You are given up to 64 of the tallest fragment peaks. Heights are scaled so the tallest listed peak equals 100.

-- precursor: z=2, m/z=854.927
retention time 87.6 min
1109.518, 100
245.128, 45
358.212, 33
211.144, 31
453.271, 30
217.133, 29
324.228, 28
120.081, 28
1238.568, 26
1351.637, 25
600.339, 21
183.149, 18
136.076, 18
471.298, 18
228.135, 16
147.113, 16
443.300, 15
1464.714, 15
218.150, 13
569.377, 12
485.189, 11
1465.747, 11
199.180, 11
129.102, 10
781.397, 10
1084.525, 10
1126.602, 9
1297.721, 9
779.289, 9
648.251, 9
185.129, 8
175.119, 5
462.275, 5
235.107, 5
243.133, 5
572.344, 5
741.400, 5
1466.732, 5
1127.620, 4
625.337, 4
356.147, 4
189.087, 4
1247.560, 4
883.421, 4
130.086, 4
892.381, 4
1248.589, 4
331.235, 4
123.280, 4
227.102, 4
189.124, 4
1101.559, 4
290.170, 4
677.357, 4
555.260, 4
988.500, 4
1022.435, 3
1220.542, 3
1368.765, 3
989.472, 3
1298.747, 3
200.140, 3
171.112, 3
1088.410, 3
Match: FPLLEPEEEYMLAK
Est. probability: 0.99
Mods: none; Elemental formula: C80H121N15O24S; Monoisotopic mass: 1707.8430 Da; Source protein: RNA polymerase sigma factor RpoH (rpoH, A1B464); Species: Paracoccus denitrificans; Precursor neutral mass: 1707.839 Da
Matched peaks:
147.113 y1
218.150 y2
331.235 y3
462.275 y4
625.337 y5
883.421 y7
1109.518 y9
555.260 y9^2
1238.568 y10
1351.637 y11
1464.714 y12
781.397 y13^2
245.128 b2
358.212 b3
471.298 b4
600.339 b5
1084.525 b9
129.102 y1-18
130.086 y1-17
200.140 y2-18
1220.542 y10-18
217.133 a2
443.300 a4
572.344 a5
183.149 int PL-28
185.129 int LA
211.144 int PL
227.102 int EP
243.133 int LE
324.228 int PLL
356.147 int EPE
453.271 int PLLE
485.189 int EPEE
648.251 int PEEEY
779.289 int PEEEYM
120.081 immonium F
136.076 immonium Y

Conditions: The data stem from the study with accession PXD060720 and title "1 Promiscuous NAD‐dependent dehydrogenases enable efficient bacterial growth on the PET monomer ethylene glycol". The biological source of the sample is Paracoccus denitrificans SD1. The sample: material: cells. The digest was prepared with trypsin. How were the spectra acquired? On Orbitrap Exploris 480, using HCD.